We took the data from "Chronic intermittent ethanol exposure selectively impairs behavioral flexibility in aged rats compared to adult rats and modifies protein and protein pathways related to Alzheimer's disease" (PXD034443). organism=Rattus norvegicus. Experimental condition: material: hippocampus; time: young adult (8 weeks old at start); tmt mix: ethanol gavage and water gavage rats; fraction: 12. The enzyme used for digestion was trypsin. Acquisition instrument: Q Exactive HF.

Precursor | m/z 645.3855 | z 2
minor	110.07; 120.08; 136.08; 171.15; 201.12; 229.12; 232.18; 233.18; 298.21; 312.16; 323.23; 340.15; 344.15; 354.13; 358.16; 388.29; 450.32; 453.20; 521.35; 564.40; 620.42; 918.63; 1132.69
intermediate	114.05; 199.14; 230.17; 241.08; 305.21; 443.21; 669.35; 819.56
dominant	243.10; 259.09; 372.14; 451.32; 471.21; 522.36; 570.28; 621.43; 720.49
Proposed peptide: [+42.0106]-AEEVVVVAK[+304.2071] (near certain)
PTMs: acetylation on the N-terminus and a TMTpro tag on K9; Theoretical neutral mass: 1288.7563 Da; Precursor mass error: +0.1 ppm; Protein match: Cytoplasmic protein (Nck1, A0A9K3Y859); Location: 2-10; Organism: Rattus norvegicus
Identified fragments: b1 = 114.05 | internal VV-CO = 171.15 | internal VV = 199.14 | internal EV-CO = 201.12 | internal EV = 229.12 | internal EE-H2O = 241.08 | b2 = 243.10 | internal EE = 259.09 | internal VVV = 298.21 | cleaved tag = 305.21 | internal EEV-H2O = 340.15 | a3 = 344.15 | b3-H2O = 354.13 | internal EEV = 358.16 | b3 = 372.14 | a4 = 443.21 | y1 = 451.32 | b4-H2O = 453.20 | b4 = 471.21 | y2 = 522.36 | b5 = 570.28 | y3 = 621.43 | b6 = 669.35 | y4 = 720.49 | y5 = 819.56 | y6 = 918.63